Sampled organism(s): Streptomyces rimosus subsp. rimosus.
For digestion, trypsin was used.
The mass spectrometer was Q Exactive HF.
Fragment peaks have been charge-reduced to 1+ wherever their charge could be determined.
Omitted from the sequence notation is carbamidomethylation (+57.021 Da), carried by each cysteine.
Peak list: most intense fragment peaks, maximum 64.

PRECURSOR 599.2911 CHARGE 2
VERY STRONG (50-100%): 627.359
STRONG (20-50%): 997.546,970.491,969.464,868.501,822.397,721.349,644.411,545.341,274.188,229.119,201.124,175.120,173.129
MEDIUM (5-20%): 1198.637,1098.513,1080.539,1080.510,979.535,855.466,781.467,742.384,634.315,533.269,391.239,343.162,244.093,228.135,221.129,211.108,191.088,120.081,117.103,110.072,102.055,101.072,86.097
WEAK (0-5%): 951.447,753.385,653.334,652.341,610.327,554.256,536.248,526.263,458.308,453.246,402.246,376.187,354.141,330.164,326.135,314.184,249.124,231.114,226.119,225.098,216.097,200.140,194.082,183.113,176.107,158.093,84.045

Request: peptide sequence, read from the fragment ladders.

Taking the precursor at m/z 599.2911 with its charge of 2+, we get a neutral mass of 1196.568 Da.

y series read C-terminus first; origin at water plus a proton (19.018):
y1 175.120: +156.102 = R
y2 274.188: +99.068 = V
y 533.269: +259.081 = a gap (could be C(+57.02) + V, or M + Q, in either order)
y 634.315: +101.046 = T
y 721.349: +87.034 = S
y 822.397: +101.048 = T
y 969.464: +147.067 = F
y 1098.513: +129.049 = E
End of the y ladder to MH+: 99.06 = V

The b ladder begins at 1.007 (a proton) and is read from the N-terminus:
b2 229.119: +228.112 = a gap (could be D + L/I, or E + V, or M + P, in either order)
b3 376.187: +147.068 = F

What the steps support is VEFTST{259.081}VR; they leave the rest open.

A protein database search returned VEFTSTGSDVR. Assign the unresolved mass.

The gap of 259.081 is GSD, calculated 259.080.
The whole peptide comes to 1196.567 Da, against 1196.568 measured.

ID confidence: high
Explained peaks:
imm(E-18) 84.045
imm(E) 102.055
imm(F) 120.081
y1-17 158.093
y1 175.120
a2 201.124
b2-18 211.108
b2 229.119
y2 274.188
b3 376.187
y5 533.269
y6 634.315
y7 721.349
y8 822.397
y9-18 951.447
y9 969.464
y10 1098.513